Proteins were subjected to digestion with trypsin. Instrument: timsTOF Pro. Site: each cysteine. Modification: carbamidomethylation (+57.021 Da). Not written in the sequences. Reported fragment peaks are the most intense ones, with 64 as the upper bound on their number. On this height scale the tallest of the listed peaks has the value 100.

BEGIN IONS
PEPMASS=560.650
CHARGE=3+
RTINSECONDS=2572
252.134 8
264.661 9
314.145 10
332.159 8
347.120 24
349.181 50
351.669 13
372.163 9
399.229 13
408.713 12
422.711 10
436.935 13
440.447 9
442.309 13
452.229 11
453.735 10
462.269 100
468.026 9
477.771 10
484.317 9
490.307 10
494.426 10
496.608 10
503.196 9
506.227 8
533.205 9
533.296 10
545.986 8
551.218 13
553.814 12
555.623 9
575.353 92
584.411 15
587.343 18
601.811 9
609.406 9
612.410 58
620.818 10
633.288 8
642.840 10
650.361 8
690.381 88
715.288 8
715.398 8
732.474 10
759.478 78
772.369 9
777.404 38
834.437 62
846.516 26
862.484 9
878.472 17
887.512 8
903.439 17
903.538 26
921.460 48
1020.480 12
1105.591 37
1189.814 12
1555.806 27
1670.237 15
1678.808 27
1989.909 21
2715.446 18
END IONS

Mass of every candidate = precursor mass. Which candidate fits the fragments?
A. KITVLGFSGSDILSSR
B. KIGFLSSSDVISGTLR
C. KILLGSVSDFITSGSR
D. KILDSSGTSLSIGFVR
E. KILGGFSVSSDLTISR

The answer is A. Matching the b and y ions to the spectrum gives 13 for A, 1 for B, 2 for C, 0 for D and 1 for E.

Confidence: 99%
Annotated peaks:
- y3-NH3, 332.159
- SGSD internal, 347.120
- y3, 349.181
- y8-H2O^2+, 408.713
- b4, 442.309
- y9-H2O^2+, 452.229
- y4, 462.269
- y5, 575.353
- a6, 584.411
- b6, 612.410
- y6, 690.381
- b7, 759.478
- y7, 777.404
- y8, 834.437
- b8, 846.516
- y9-H2O, 903.439
- b9, 903.538
- y9, 921.460
- b11, 1105.591